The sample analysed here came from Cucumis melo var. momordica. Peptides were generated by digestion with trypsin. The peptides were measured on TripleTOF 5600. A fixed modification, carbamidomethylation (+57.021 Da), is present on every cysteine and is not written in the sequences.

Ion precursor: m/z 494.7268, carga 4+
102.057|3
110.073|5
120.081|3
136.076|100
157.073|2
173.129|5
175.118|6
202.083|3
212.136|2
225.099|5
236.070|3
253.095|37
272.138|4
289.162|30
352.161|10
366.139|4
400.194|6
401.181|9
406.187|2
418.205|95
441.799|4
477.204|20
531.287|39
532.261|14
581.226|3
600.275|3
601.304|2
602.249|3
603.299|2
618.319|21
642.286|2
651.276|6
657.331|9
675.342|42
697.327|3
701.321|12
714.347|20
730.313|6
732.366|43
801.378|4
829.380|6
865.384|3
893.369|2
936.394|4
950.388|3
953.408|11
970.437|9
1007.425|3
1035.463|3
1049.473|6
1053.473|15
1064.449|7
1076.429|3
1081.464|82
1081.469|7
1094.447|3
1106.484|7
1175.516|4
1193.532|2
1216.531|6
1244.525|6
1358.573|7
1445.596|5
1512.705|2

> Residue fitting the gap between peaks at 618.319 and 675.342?
The peaks are 57.023 apart, matching glycine (G) with residue mass 57.021.

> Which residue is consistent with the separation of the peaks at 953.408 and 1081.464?
The separation is 128.056, consistent with glutamine (Q) at residue mass 128.059.

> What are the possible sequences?
DHVNDRTDQYGGSLENR
Estimated confidence: 0.99

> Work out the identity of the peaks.
imm Y at 136.076, y3 at 418.205, b9 at 1081.464, y7 at 732.366, y6 at 675.342, y4 at 531.287, b2 at 253.095, y2 at 289.162, y5 at 618.319, y7-H2O at 714.347, b8²⁺ at 477.204, a9 at 1053.473, b8 at 953.408, b3 at 352.161, y3-NH3 at 401.181, y6-H2O at 657.331, b9-NH3 at 1064.449, b12 at 1358.573, y1 at 175.118, y3-H2O at 400.194, a10 at 1216.531, b11²⁺ at 651.276, b10 at 1244.525, a2 at 225.099, imm H at 110.073, b13 at 1445.596, y2-NH3 at 272.138, b8-NH3 at 936.394, b5 at 581.226, int. GGS at 202.083

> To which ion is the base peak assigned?
For m/z 136.076, the assignment is imm Y: the immonium ion of tyrosine.

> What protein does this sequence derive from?
12-oxophytodienoate reductase 2-like (E6C27_scaffold485G00730, A0A5A7VPK0), residues 197 to 213.